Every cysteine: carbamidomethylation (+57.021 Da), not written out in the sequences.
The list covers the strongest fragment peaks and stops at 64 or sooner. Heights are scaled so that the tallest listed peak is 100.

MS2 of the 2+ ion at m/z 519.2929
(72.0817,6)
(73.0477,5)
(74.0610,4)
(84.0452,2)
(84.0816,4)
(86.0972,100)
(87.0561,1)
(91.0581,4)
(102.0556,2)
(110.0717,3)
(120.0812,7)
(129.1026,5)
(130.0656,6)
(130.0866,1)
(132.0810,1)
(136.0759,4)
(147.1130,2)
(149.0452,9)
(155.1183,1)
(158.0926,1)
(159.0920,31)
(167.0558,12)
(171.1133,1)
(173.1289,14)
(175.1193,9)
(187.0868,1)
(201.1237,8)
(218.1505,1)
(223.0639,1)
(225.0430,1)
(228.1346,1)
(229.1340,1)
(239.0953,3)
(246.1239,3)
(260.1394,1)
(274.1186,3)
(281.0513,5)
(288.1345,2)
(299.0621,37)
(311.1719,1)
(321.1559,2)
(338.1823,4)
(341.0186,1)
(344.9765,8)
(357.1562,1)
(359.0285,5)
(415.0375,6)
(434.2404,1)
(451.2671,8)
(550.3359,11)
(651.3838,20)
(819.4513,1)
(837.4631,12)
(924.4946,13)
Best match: ISWTVLYR (confidence 99%)
Modified residues: none
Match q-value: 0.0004
Order not fixed by the main ion series: none
Peak annotations: {"72.0817": "immonium V", "74.0610": "immonium T", "86.0972": "immonium L/I", "136.0759": "immonium Y", "158.0926": "y(1)-NH3", "159.0920": "immonium W", "173.1289": "a(2)", "175.1193": "y(1)", "201.1237": "b(2)", "246.1239": "int(SW-CO)", "260.1394": "int(WT-CO)", "274.1186": "int(SW)", "288.1345": "int(WT)", "321.1559": "y(2)-NH3", "338.1823": "y(2)", "434.2404": "y(3)-NH3", "451.2671": "y(3)", "550.3359": "y(4)", "651.3838": "y(5)", "819.4513": "y(6)-H2O", "837.4631": "y(6)", "924.4946": "y(7)"}

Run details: Digestion protease: trypsin. Spectra from Q Exactive.